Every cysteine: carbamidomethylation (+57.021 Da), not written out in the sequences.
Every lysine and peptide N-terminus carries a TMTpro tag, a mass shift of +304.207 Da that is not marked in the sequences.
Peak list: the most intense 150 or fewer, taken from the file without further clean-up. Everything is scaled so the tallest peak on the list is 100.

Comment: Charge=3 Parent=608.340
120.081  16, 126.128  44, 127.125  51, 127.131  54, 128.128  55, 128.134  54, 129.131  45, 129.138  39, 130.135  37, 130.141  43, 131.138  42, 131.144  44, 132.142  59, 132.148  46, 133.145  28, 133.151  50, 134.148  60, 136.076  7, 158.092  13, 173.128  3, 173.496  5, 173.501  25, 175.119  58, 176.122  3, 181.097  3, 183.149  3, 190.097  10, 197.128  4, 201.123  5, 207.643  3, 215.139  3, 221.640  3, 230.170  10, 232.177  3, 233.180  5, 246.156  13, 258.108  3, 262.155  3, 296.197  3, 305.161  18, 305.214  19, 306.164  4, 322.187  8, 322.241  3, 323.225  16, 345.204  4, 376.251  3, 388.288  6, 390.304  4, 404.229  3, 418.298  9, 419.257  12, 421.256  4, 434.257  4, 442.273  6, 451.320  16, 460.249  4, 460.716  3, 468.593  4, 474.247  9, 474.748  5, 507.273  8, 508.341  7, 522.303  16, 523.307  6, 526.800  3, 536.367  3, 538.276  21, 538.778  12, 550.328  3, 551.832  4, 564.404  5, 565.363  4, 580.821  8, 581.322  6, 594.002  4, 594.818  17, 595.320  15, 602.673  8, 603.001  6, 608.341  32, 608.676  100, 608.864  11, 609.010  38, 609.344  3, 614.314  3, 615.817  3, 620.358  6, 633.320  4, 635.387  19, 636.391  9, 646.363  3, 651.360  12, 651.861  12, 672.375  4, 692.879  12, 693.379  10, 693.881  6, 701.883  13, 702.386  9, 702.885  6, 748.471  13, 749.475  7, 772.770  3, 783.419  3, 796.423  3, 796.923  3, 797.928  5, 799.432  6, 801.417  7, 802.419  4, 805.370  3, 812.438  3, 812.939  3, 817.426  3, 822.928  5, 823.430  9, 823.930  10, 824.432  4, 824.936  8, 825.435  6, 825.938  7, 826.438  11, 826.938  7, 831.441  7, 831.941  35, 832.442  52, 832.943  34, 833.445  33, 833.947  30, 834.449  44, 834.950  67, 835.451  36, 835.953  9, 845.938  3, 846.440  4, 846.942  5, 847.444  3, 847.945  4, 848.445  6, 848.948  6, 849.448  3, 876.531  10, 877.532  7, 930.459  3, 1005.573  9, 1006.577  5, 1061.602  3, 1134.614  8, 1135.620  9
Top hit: NNREEQIITVFR
Reliability: 99%
Modifications: only the fixed ones | Chemical formula: C73[13C]7H132N22[15N]2O24 | Theoretical neutral mass: 1822.0022 Da | Share of listed intensity explained: 57% | Bond coverage: 10 of 11 | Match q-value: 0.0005 | Organism: Rattus norvegicus | Neutral mass: 1821.998 Da | Stretches of unproven order: N2-R3
Fragment ions: 175.119 y1 | 322.187 y2 | 421.256 y3 | 522.303 y4 | 635.387 y5 | 748.471 y6 | 876.531 y7 | 1005.573 y8 | 1134.614 y9 | 419.257 b1 | 345.204 b3²⁺ | 474.247 b5²⁺ | 538.276 b6²⁺ | 594.818 b7²⁺ | 651.360 b8²⁺ | 701.883 b9²⁺ | 158.092 y1-NH3 | 305.161 y2-NH3 | 404.229 y3-NH3 | 672.375 b3-NH3 | 801.417 b4-NH3 | 930.459 b5-NH3 | 692.879 b9-H2O²⁺ | 608.341 parent³⁺ | 120.081 immonium F | 305.214 cleaved tag | 126.128 reporter ion | 127.125 reporter ion | 127.131 reporter ion | 128.128 reporter ion | 128.134 reporter ion | 129.131 reporter ion | 129.138 reporter ion | 130.135 reporter ion | 130.141 reporter ion | 131.138 reporter ion | 131.144 reporter ion | 132.142 reporter ion | 132.148 reporter ion | 133.145 reporter ion | 133.151 reporter ion | 134.148 reporter ion | 176.122 y1 iso1 | 306.164 y2-NH3 iso1 | 474.748 b5²⁺ iso1 | 523.307 y4 iso1 | 538.778 b6²⁺ iso1 | 595.320 b7²⁺ iso1 | 636.391 y5 iso1 | 651.861 b8²⁺ iso1 | 693.379 b9-H2O²⁺ iso1 | 693.881 b9-H2O²⁺ iso2 | 702.386 b9²⁺ iso1 | 702.885 b9²⁺ iso2 | 749.475 y6 iso1 | 802.419 b4-NH3 iso1 | 877.532 y7 iso1 | 1006.577 y8 iso1 | 1135.620 y9 iso1

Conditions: Sampled organism(s): Rattus norvegicus. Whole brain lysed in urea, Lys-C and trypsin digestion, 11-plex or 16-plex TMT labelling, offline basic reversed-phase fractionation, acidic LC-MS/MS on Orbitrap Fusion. Sample conditions: material: whole brain. Digest: trypsin. Instrument = Orbitrap Fusion; fragmentation = HCD.